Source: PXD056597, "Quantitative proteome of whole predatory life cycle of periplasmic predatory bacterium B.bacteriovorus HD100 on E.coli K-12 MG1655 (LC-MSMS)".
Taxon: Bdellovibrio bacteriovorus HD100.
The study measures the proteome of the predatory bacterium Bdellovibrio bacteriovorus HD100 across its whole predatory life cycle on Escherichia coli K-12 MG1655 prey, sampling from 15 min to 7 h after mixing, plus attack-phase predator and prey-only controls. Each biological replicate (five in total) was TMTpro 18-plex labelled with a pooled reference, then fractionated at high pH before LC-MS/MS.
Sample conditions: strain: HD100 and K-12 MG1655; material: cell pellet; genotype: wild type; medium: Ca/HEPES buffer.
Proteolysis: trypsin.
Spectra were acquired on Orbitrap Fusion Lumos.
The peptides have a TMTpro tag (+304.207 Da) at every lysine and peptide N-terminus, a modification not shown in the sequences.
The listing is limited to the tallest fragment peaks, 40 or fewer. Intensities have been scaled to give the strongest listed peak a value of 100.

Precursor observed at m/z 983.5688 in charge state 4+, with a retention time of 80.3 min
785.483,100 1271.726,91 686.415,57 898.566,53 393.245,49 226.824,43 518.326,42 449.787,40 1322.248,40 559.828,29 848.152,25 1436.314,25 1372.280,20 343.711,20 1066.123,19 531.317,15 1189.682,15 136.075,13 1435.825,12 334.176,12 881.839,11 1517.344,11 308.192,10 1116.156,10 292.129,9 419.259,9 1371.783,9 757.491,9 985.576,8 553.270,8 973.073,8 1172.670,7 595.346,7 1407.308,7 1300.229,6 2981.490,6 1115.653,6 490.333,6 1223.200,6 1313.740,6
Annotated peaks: 553.270 y4, 985.576 y5 +K, 973.073 y11++, 1066.123 y13++ +SV, 1115.653 y14++ +V, 1172.670 y15++ +N, 1223.200 y16++ +T, 1271.726 y17++ +P, 848.152 y17+++, 1322.248 y18++ +T, 881.839 y18+++, 1371.783 y19++ +V, 1407.308 y20++ +A, 1435.825 y21++ +G, 1517.344 y22++ +Y, 419.259 b1 +N, 518.326 b2 +V, 686.415 b4 +PA, 785.483 b5 +V, 898.566 b6 +I, 1189.682 b9 +YGA, 1313.740 y18-NH3++, 490.333 a2, 757.491 a5, 292.129 int(YGA), 334.176 int(IYG), 136.075 imm Y, 1116.156 y14++ isotope, 1372.280 y19++ isotope
Candidate peptides:
- NVPAVIYGAVTPTNVSVGEKEIVKYNTR (prob. 0.99)
PTMs: only the fixed ones
Elemental formula: C159[13C]21H295N39[15N]6O51
Calculated mass: 3930.2400 Da
Matched intensity: 71%
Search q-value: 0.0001
Species: Bdellovibrio bacteriovorus
Order not fixed by the main ion series: P3-A4, S16-V17, G18-V23, Y25-R28